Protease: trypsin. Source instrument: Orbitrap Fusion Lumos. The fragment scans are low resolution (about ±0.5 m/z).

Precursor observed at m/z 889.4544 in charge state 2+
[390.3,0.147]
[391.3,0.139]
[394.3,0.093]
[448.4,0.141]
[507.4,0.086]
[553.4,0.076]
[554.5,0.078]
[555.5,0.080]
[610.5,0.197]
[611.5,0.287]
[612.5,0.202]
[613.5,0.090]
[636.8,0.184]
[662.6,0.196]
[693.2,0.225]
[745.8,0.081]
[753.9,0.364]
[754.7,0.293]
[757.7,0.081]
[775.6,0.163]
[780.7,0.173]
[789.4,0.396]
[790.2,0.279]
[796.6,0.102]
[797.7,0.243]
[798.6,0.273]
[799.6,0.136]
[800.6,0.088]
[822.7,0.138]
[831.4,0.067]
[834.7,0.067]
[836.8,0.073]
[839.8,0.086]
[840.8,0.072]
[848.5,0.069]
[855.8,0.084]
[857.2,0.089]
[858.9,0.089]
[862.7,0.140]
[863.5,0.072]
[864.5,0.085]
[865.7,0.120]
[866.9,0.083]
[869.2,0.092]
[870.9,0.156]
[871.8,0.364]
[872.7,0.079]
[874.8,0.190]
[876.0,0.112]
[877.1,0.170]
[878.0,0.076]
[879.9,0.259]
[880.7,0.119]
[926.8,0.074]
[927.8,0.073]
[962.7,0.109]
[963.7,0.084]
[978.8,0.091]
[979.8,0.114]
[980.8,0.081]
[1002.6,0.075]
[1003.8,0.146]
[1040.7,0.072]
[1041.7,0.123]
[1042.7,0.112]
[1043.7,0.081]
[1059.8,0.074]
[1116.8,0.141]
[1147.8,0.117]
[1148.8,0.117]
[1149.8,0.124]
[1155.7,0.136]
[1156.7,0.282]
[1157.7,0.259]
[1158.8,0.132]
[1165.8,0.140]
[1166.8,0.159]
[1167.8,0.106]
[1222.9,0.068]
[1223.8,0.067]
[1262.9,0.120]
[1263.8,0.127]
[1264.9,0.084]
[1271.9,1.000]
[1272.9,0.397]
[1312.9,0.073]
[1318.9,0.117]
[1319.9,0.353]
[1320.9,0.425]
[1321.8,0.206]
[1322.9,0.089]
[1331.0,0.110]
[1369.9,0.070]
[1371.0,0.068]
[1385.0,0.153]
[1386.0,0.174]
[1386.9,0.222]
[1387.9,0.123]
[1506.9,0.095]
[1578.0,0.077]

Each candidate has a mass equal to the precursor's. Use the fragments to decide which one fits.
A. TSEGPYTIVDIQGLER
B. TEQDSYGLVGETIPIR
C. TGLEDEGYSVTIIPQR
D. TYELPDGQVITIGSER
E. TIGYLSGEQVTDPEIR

D
b and y ions matched: 1 for A, 0 for B, 4 for C, 18 for D and 4 for E.

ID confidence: almost certain, 99%
What each peak is:
b3 394.3
y4 448.4
b4 507.4
y12++ 636.8
y6 662.6
y13++ 693.2
y14++ or y7-H2O 757.7
y7 775.6
y8 874.8
precursor-H2O++ 880.7
y9 1002.6
b9 1003.8
y10-H2O 1041.7
y10 1059.8
b10 1116.8
y12 1271.9
y12 isotope 1272.9
b12-H2O 1312.9
b12 1331.0
b13-H2O 1369.9
y13 1385.0